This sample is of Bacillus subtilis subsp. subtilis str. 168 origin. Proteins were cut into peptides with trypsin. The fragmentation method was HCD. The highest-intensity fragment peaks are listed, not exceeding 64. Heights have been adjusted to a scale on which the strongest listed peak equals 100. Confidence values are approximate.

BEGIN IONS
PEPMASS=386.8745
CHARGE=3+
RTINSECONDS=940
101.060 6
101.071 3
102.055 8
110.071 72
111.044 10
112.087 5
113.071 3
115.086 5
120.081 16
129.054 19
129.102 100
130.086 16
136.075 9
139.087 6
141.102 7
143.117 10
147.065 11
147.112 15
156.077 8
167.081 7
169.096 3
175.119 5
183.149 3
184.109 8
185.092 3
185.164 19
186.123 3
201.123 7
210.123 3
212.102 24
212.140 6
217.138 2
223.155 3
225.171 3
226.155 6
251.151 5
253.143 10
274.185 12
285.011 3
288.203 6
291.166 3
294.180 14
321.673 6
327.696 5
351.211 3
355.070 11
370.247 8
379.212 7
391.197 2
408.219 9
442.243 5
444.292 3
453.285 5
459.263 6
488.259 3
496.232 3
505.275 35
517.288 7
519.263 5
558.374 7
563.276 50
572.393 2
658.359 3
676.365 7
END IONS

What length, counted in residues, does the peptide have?
Its length is 10 residues.

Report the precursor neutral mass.
Using (m/z − 1.00728) × 3, the mass is 1157.602 Da.

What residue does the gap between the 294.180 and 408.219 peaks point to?
Between the peaks lies a gap of 114.039, matching asparagine (N), for which the residue mass is 114.043.

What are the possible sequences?
M[Oxidation]KAGIHPNFK
Assignment confidence: 99%

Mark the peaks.
110.071: imm(H)
120.081: imm(F)
129.102: y1-H2O+
130.086: y1-NH3+
147.112: y1+
212.140: b2-CH4SO+
253.143: y4++
294.180: y2+
321.673: y5++
370.247: int(KAGI)
391.197: y3-NH3+
408.219: y3+
442.243: y8++
453.285: b5-CH4SO+
488.259: y4-NH3+
496.232: int(HPNF)
505.275: y4+
517.288: b5+

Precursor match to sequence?
The error is +0.1 ppm, given a calculated m/z of 386.8745.

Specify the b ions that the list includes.
b5.

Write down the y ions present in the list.
y1, y2, y3, y4, y5 and y8.

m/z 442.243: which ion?
The peak at m/z 442.243 is assigned to y8++, which represents the last 8 residues (AGIHPNFK), charge 2+.